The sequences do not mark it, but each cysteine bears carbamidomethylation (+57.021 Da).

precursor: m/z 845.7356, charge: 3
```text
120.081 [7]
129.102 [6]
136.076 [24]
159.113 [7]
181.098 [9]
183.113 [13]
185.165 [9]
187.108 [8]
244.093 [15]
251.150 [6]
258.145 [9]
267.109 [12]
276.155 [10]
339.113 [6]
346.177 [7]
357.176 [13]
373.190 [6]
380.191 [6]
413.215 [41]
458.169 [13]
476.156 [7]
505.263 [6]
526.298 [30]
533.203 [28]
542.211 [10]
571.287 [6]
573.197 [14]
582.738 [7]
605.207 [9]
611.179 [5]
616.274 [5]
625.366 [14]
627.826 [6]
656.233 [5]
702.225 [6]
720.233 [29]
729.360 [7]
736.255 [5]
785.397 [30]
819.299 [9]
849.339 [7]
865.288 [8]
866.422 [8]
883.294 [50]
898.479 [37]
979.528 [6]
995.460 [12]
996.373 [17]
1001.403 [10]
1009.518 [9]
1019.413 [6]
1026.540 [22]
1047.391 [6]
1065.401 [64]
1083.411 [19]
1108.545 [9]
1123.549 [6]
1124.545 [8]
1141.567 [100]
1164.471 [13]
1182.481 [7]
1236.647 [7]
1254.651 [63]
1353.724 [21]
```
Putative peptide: M(+15.99)PCAEDYLSVVLN(+0.98)QLCVLHEK
Match confidence: fairly confident, 95%
Formula: C109H175N27O36S3
Monoisotopic mass: 2534.1855 Da
Error: -0.2 ppm
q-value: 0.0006
From protein: Albumin (ALB, P02768)
Protein's organism: Homo sapiens
Residues whose order the peaks leave open: M1-E5, E20-K21
Ion assignments: 129.102 y(1)-H2O | 136.076 imm. Y | 159.113 int(SV-CO) | 181.098 b(2)-CH4SO | 187.108 int(SV) | 244.093 int(N(+0.98)Q) | 251.150 int(LH) | 258.145 y(2)-H2O | 267.109 int(HE) | 276.155 y(2) | 357.176 int(LN(+0.98)Q) | 373.190 int(LCV) | 380.191 int(LHE) | 413.215 y(3) | 458.169 int(PCAE) | 505.263 y(8)-NH3++ | 526.298 y(4) | 571.287 y(9)++ | 573.197 int(PCAED) | 605.207 b(5) | 625.366 y(5) | 627.826 y(10)++ | 656.233 b(6)-CH4SO | 702.225 b(6)-H2O | 720.233 b(6) | 736.255 int(PCAEDY) | 785.397 y(6) | 819.299 b(7)-CH4SO | 865.288 b(7)-H2O | 883.294 b(7) | 898.479 y(7) | 996.373 b(8) | 1009.518 y(8)-NH3 | 1019.413 b(9)-CH4SO | 1026.540 y(8) | 1065.401 b(9)-H2O | 1083.411 b(9) | 1123.549 y(9)-H2O | 1124.545 y(9)-NH3 | 1141.567 y(9) | 1164.471 b(10)-H2O | 1182.481 b(10) | 1236.647 y(10)-H2O | 1254.651 y(10) | 1353.724 y(11)

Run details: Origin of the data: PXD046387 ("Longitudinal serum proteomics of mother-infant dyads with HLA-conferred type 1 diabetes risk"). The sample under study is from Homo sapiens. Conditions of this sample: material: serum; clinical group: HLA-conferred type 1 diabetes risk. enzyme=trypsin. Setup: Q Exactive HF, HCD.